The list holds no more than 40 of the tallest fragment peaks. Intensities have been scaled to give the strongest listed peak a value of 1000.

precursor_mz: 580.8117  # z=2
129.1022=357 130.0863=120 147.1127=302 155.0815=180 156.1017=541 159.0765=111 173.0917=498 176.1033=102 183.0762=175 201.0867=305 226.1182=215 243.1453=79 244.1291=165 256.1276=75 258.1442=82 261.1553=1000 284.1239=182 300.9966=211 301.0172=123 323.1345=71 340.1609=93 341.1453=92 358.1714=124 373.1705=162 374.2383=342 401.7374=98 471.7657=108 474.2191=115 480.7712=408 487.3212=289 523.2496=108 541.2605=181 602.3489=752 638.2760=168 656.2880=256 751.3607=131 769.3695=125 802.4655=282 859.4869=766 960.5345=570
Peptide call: EATGK[Lactyl]DLINK, probability 0.90
Explained intensity: 79% | Bonds covered: 8 of 9 | Precursor neutral mass: 1159.609 Da
Annotation:
129.1022=357(y1-H2O) 130.0863=120(y1-NH3) 147.1127=302(y1) 155.0815=180(none) 156.1017=541(none) 159.0765=111(internal TG) 173.0917=498(a2) 176.1033=102(none) 183.0762=175(b2-H2O) 201.0867=305(b2) 226.1182=215(none) 243.1453=79(y2-H2O) 244.1291=165(y2-NH3) 256.1276=75(none) 258.1442=82(internal GK[Lactyl]) 261.1553=1000(y2) 284.1239=182(b3-H2O) 300.9966=211(none) 301.0172=123(none) 323.1345=71(none) 340.1609=93(none) 341.1453=92(b4-H2O) 358.1714=124(none) 373.1705=162(internal GK[Lactyl]D) 374.2383=342(y3) 401.7374=98(y6++) 471.7657=108(y8-H2O++) 474.2191=115(internal TGK[Lactyl]D) 480.7712=408(y8++) 487.3212=289(y4) 523.2496=108(none) 541.2605=181(b5-H2O) 602.3489=752(y5) 638.2760=168(none) 656.2880=256(b6-H2O) 751.3607=131(none) 769.3695=125(b7-H2O) 802.4655=282(y6) 859.4869=766(y7) 960.5345=570(y8)

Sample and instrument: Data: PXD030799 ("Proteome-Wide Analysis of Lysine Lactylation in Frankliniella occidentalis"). The sample is from Frankliniella sp. BIOUG14947-G11. Whole thrips ground in liquid nitrogen, urea lysis, TCA precipitation, trypsin digestion, anti-L-lactyllysine antibody immunoaffinity enrichment; nanoLC reversed-phase C18, 60 min gradient, Orbitrap data-dependent MS/MS (HCD). The sample: material: whole insect; extract: anti-lactyllysine immunoaffinity enrichment. Protein cleavage by trypsin. Spectra from Q Exactive HF, fragmentation method HCD.